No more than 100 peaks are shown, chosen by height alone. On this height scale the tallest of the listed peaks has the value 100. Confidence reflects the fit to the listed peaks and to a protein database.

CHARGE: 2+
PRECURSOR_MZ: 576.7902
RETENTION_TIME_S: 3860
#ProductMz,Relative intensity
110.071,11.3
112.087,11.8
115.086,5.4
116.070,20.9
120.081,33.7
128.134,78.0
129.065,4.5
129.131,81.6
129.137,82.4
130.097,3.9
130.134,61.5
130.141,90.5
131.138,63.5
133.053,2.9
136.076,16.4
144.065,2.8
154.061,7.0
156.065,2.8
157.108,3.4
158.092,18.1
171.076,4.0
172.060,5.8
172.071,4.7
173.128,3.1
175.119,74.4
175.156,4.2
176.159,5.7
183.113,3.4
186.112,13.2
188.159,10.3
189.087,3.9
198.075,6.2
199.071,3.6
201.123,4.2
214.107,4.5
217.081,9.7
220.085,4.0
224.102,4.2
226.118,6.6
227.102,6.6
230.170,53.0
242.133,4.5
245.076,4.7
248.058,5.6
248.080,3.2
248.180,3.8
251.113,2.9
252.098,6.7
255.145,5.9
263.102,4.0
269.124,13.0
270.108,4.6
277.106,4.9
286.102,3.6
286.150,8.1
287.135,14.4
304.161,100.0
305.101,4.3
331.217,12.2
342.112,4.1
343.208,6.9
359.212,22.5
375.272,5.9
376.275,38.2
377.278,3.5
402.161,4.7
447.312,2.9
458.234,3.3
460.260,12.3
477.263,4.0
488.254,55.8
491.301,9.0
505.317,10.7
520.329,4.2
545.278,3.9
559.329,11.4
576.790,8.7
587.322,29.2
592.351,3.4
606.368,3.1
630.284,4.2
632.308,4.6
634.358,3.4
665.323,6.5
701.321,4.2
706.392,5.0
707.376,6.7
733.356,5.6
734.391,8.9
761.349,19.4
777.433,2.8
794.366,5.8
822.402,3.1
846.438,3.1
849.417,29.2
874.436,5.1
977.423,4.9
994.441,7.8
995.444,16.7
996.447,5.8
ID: [TMT6plex]-EEVFDER, 0.99
Modifications: a TMT 6/10/11-plex tag on the N-terminus; Precursor error: -0.3 ppm; Share of listed intensity explained: 70%; Bond coverage: 6 of 6; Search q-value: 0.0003; Species: Homo sapiens; Precursor neutral mass: 1151.566 Da
Identified fragments: 175.119 y1, 304.161 y2, 665.323 y5, 794.366 y6, 359.212 b1, 488.254 b2, 587.322 b3, 734.391 b4, 849.417 b5, 157.108 y1-H2O, 158.092 y1-NH3, 286.150 y2-H2O, 287.135 y2-NH3, 402.161 y3-NH3, 331.217 a1, 460.260 a2, 559.329 a3, 706.392 a4, 576.790 prec^2+, 217.081 internal DE-CO, 245.076 internal DE, 263.102 internal FD, 112.087 immonium R-NH3, 120.081 immonium F, 230.170 whole tag, 128.134 reporter ion, 129.131 reporter ion, 129.137 reporter ion, 130.134 reporter ion, 130.141 reporter ion, 131.138 reporter ion

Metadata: organism=Homo sapiens. Protein cleavage by trypsin. These spectra were measured on Q Exactive.